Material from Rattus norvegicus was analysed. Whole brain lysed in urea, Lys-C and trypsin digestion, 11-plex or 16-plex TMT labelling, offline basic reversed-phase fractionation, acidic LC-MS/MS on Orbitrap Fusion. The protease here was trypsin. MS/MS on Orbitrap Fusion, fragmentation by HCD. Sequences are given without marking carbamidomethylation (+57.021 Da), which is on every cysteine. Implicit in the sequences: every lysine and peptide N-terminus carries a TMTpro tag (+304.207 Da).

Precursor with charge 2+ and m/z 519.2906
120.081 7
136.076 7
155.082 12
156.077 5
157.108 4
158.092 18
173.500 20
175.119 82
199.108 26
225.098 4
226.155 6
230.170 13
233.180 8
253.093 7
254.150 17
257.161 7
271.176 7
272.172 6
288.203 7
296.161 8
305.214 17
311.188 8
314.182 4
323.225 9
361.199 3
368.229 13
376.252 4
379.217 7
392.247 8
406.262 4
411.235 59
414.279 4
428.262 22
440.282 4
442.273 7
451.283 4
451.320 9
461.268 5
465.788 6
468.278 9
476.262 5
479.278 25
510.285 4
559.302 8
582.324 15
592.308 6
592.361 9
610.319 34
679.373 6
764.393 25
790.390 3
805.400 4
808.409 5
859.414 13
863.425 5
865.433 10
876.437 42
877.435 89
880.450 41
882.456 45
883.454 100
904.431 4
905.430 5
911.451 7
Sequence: SSMPGVR
Confidence in the match: confident
Molecular formula: C37[13C]7H77N11[15N]2O13S
Calculated monoisotopic mass: 1036.5660 Da
Error: +0.6 ppm
Explained intensity: 37%
Bonds covered: 5 of 6
Species: Rattus norvegicus
Order not fixed by the main ion series: P4-G5
Ion assignments:
m/z 175.119: y1
m/z 428.262: y4
m/z 559.302: y5
m/z 392.247: b1
m/z 479.278: b2
m/z 610.319: b3
m/z 764.393: b5
m/z 157.108: y1-H2O
m/z 158.092: y1-NH3
m/z 257.161: y2-NH3
m/z 314.182: y3-NH3
m/z 411.235: y4-NH3
m/z 461.268: b2-H2O
m/z 592.308: b3-H2O
m/z 451.283: a2
m/z 582.324: a3
m/z 510.285: parent-H2O(2+)
m/z 254.150: internal PGV
m/z 305.214: cleaved tag